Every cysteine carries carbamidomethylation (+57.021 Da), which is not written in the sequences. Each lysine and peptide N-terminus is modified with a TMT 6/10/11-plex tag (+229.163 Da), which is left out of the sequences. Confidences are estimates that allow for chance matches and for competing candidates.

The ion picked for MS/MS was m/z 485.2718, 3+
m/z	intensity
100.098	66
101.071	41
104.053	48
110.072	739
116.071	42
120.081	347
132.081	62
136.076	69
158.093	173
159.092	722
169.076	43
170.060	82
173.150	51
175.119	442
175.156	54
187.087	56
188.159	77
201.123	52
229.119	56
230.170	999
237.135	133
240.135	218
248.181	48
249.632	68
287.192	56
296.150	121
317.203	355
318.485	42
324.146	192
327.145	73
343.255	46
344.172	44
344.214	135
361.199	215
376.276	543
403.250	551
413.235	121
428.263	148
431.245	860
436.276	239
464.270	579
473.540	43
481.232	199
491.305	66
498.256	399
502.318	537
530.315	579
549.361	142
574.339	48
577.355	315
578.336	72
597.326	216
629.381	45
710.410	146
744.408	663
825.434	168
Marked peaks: 110.072 Imm-H; 158.093 y1-NH3+; 159.092 Imm-W; 175.119 y1+; 201.123 DL-CO internal; 229.119 DL internal; 230.170 cleaved tag; 237.135 VH internal; 249.632 y3++; 287.192 b1+; 296.150 HW-CO internal; 324.146 HW internal; 344.172 y2-NH3+; 344.214 b2+; 361.199 y2+; 403.250 a3+; 413.235 b3-H2O+; 431.245 b3+; 481.232 y3-NH3+; 498.256 y3+; 502.318 a4+; 530.315 b4+; 597.326 y4+; 629.381 b5+; 710.410 y5+; 744.408 b6+; 825.434 y6+
First choice: GGSVVDLVHWR
Certainty: 0.99
Mods: only the fixed ones; Formula: C63[13C]4H105N18[15N]O17; Calculated mass: 1452.8040 Da; Mass error: -7.2 ppm; Share of listed intensity explained: 68%; Cleavages seen: 10 of 10; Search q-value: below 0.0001; Residues whose order the peaks leave open: none

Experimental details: This one is from Danio rerio. The sample: material: testis; time: 21 days exposure. Digested with trypsin. Spectra from Q Exactive.